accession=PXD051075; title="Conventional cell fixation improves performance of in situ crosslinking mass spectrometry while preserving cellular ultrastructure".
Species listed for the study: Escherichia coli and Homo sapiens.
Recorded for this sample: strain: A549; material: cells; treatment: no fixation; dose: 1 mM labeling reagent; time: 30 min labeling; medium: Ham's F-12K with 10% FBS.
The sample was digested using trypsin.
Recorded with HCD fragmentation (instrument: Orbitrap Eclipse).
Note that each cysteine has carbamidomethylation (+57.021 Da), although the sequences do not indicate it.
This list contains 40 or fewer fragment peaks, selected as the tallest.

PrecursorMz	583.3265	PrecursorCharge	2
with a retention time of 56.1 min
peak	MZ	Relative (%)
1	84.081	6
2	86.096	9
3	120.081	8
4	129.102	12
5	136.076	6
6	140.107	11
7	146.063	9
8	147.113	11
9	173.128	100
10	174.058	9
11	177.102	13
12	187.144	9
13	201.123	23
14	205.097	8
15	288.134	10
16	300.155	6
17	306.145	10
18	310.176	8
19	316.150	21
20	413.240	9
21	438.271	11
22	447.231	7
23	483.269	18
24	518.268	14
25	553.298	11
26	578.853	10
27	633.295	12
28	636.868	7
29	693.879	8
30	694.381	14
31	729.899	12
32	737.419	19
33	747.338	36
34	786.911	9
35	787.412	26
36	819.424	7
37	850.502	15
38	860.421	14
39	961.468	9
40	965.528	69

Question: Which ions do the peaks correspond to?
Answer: y1 +K at 147.113 | y2 +Y at 310.176 | y3 +K at 438.271 | y4 +D at 553.298 | y5 +K[+56.0262] at 737.419 | y6 +L at 850.502 | y7 +D at 965.528 | y7^2+ at 483.269 | b2 +SI at 201.123 | b3 +D at 316.150 | y1-H2O at 129.102 | a2 at 173.128 | int. K[+56.0262]D at 300.155 | int. DLK[+56.0262] at 413.240 | K-NH3 immonium at 84.081 | L/I immonium at 86.096 | Y immonium at 136.076

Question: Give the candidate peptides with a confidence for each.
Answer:
  SIDLK[+56.0262]DKYK (confidence 0.90)